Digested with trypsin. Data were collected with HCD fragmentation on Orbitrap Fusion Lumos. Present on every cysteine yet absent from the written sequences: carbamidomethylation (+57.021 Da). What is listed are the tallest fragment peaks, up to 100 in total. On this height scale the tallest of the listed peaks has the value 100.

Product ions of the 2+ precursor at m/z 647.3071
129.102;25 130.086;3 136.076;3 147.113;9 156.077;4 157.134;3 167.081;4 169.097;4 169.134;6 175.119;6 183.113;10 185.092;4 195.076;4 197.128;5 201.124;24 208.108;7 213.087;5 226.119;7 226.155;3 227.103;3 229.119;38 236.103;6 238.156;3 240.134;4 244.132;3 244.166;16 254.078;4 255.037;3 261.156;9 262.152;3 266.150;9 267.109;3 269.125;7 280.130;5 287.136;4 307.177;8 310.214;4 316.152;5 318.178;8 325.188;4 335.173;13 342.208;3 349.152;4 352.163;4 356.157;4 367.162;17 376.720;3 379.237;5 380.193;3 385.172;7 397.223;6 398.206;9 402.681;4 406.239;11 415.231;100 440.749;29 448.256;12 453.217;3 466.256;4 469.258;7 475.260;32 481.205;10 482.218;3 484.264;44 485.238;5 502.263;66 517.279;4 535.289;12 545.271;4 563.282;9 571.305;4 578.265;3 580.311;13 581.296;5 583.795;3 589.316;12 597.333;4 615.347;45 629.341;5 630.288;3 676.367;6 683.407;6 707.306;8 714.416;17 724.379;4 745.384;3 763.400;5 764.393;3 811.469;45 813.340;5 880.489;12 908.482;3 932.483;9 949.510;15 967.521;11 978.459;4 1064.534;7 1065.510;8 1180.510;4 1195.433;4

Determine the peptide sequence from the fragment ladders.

The neutral mass is 1292.600 Da for the 2+ precursor at m/z 647.3071.

Take water plus a proton (19.018) as the start and read the y series from the C-terminus:
y1 147.113: +128.095 = K
y2 261.156: +114.043 = N
y3 318.178: +57.022 = G
y4 415.231: +97.053 = P
y5 502.263: +87.032 = S
y6 615.347: +113.084 = L/I
y7 714.416: +99.069 = V
y8 811.469: +97.053 = P
y9 978.459: +166.990 = S(+79.97)
Delta (MH+ - last y): 315.15 = a gap (residues unknown)

Take a proton (1.007) as the start and read the b series from the N-terminus:
b2 229.119: +228.112 = possibly D + L/I, or E + V, or M + P
b3 316.152: +87.033 = S

Sequence with mass gaps: [228.112]SS[+79.9663]PVLSPGNK. Any L could be I.

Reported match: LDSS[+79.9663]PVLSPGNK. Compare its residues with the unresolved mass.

- LD: calculated 228.111, observed 228.112
Total: 1292.601 Da calculated, 1292.600 Da from the precursor.

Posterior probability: 99%
Ions assigned:
- y1, 147.113
- y2, 261.156
- y3, 318.178
- y4, 415.231
- y5, 502.263
- y6, 615.347
- y7, 714.416
- y8, 811.469
- y8 2+, 406.239
- y9, 978.459
- b2, 229.119
- b3, 316.152
- y1-H2O, 129.102
- y1-NH3, 130.086
- y2-NH3, 244.132
- y4-H2O, 397.223
- y4-NH3, 398.206
- y5-NH3, 485.238
- y6-H2O, 597.333
- y9-H3PO4, 880.489
- y9-H3PO4 2+, 440.749
- y10-H3PO4, 967.521
- y10-H3PO4 2+, 484.264
- b4-H3PO4, 385.172
- b6-H3PO4, 581.296
- a2, 201.124
- internal-SP-H2O, 167.081
- internal-PV-CO, 169.134
- internal-SP, 185.092
- internal-PV, 197.128
- internal-SS[+79.9663], 255.037
- internal-PGN, 269.125
- internal-PVL, 310.214
- internal-SPGN, 356.157